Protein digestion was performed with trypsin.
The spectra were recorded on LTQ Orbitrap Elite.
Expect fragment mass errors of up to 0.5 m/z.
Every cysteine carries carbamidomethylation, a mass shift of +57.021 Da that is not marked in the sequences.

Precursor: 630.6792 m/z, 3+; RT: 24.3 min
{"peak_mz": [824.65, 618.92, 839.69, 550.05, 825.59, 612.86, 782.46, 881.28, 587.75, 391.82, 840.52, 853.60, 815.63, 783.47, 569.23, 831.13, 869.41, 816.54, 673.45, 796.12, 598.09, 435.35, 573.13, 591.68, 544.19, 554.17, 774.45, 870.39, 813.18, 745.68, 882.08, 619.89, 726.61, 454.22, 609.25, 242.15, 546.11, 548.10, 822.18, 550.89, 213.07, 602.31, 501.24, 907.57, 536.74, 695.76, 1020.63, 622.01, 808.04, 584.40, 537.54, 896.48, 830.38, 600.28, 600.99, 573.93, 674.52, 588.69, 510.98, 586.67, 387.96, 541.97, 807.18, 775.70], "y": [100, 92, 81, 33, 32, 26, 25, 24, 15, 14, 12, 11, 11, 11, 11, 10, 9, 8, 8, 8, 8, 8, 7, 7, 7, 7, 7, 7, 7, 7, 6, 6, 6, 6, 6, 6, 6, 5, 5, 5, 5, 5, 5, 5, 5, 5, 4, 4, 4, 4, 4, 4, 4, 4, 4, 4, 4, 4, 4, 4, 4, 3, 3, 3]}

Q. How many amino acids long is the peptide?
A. 18 residues in total.

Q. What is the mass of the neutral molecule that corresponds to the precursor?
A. 1889.016 Da, i.e. (m/z − 1.00728) × 3.

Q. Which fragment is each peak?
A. 501.24 y(4) | 602.31 y(5) | 673.45 y(6) | 774.45 y(7) | 796.12 y(15)^2+ | 839.69 y(16)^2+ | 213.07 b(2) | 584.40 y(5)-H2O | 782.46 b(8)-H2O | 550.05 b(11)-H2O^2+ | 674.52 y(6) isotope | 783.47 b(8)-H2O isotope

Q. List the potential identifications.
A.
- VLSTGDKVDNSTATLLQK, 0.99

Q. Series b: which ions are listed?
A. b2.

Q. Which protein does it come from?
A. 60S acidic ribosomal protein P0 (Tb11.46.0001, Q386V3), residues 167 to 184.